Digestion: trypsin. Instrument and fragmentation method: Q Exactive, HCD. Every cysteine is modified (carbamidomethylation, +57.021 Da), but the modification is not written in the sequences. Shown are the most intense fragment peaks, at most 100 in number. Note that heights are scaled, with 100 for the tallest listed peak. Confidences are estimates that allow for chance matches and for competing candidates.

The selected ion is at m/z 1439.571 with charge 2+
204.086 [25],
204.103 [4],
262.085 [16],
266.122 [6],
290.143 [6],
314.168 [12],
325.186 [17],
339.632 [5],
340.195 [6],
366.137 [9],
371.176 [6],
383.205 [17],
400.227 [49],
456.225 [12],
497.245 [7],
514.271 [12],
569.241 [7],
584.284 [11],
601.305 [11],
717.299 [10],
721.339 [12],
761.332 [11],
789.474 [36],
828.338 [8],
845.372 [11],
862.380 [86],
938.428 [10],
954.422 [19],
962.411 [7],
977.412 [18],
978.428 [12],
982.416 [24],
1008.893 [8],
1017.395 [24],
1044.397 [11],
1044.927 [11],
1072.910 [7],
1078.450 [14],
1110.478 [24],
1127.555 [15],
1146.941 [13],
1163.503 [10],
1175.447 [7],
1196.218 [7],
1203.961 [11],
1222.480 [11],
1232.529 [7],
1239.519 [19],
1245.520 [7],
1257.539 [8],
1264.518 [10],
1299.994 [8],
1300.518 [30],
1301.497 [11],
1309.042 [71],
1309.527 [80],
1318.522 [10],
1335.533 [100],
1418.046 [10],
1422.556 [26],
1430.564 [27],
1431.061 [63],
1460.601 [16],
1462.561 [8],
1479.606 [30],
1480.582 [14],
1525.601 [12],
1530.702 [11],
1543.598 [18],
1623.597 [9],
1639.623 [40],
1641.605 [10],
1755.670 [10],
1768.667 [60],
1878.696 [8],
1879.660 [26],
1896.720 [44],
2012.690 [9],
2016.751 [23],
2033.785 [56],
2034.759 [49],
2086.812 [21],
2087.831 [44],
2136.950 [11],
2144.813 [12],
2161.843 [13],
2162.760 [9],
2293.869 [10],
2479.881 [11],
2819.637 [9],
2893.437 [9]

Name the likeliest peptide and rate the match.
TCPLNMQHQECGSPCTDTCSNPQR (prob. 0.99)

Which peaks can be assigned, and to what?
{"400.227": "y3", "514.271": "y4", "601.305": "y5", "761.332": "y6", "862.380": "y7", "977.412": "y8", "1078.450": "y9", "1335.533": "y11", "1422.556": "y12", "1479.606": "y13", "1639.623": "y14", "1768.667": "y15", "1896.720": "y16", "2033.785": "y17", "1017.395": "y17(2+)", "2161.843": "y18", "1146.941": "y19(2+)", "1203.961": "y20(2+)", "1309.042": "y22(2+)", "262.085": "b2", "717.299": "b6", "845.372": "b7", "982.416": "b8", "1110.478": "b9", "1239.519": "b10", "1543.598": "b13", "2016.751": "b17", "1008.893": "b17(2+)", "383.205": "y3-17", "497.245": "y4-17", "584.284": "y5-17", "1318.522": "y11-17", "1462.561": "y13-17", "1878.696": "y16-18", "2144.813": "y18-17", "1072.910": "y18-17(2+)", "1300.518": "y22-17(2+)", "569.241": "b5-17", "828.338": "b7-17", "1222.480": "b10-17", "1525.601": "b13-18", "954.422": "a8", "1430.564": "precursor-18(2+)", "1431.061": "precursor-17(2+)", "266.122": "int QH", "325.186": "int PLN", "371.176": "int CPL", "456.225": "int PLNM", "721.339": "int PLNMQH"}

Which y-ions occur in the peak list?
y3, y4, y5, y6, y7, y8, y9, y11, y12, y13, y14, y15, y16, y17, y18, y19, y20 and y22.

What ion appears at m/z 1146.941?
The ion at m/z 1146.941 is y19(2+), corresponding to the last 19 residues (MQHQECGSPCTDTCSNPQR), charge 2+.

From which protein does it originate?
Mucin-5B (MUC5B, Q9HC84), residues 328 to 351.

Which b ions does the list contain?
b2, b6, b7, b8, b9, b10, b13 and b17.